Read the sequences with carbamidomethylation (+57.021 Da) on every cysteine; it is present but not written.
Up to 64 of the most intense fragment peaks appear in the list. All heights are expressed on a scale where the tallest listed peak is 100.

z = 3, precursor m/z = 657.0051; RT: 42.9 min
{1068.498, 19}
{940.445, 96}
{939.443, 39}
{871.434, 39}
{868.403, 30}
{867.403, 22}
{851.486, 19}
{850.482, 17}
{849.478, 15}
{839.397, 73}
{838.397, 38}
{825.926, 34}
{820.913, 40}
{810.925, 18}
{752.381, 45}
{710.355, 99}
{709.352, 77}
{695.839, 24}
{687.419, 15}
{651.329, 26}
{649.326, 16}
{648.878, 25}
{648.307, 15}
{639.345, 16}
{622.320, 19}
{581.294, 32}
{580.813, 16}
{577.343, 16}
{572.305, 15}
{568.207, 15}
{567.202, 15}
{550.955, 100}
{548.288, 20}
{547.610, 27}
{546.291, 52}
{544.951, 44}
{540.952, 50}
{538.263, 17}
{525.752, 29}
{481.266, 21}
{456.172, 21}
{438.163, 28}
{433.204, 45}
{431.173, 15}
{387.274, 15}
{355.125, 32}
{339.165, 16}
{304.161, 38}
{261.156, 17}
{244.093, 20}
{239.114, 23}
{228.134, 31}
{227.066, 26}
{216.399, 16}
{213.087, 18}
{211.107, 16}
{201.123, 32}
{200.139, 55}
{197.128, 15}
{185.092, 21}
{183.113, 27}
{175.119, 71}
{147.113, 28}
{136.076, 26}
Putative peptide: NLTHIDDQNLRPYQGGK
Probability correct: 90%
Also possible: none
Modified residues: none; Monoisotopic mass: 1967.9813 Da; Mass error: +6.2 ppm; Explained intensity: 23%; Bonds covered: 8 of 16; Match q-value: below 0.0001; Measured neutral mass: 1967.993 Da
Fragment assignments: y(1) = 147.11, y(3) = 261.16, y(6) = 649.33, y(10)++ = 580.81, y(12)++ = 695.84, y(13)++ = 752.38, y(14)++ = 820.91, y(14)+++ = 547.61, y(15)++ = 871.43, y(15)+++ = 581.29, b(2) = 228.13, b(2)-NH3 = 211.11, b(6)-NH3++ = 339.17, a(2) = 200.14, parent-NH3+++ = 651.33, immonium Y = 136.08
Probably co-isolated: EDQTEYLEER (2+, m/z 656.29): y(1) = 175.12, y(2) = 304.16, y(3) = 433.20, y(4) = 546.29, y(5) = 709.35, y(6) = 838.40, y(7) = 939.44

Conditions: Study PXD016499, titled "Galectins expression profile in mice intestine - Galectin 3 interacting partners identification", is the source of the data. Organism(s): Mus musculus. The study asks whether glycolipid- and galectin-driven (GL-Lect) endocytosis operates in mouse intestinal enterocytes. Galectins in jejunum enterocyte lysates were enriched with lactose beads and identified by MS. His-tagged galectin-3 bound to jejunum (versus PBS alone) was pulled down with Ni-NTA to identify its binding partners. Sample conditions: strain: C57BL/6; material: jejunum enterocytes. The protease here was trypsin. Tandem mass spectra were obtained by HCD.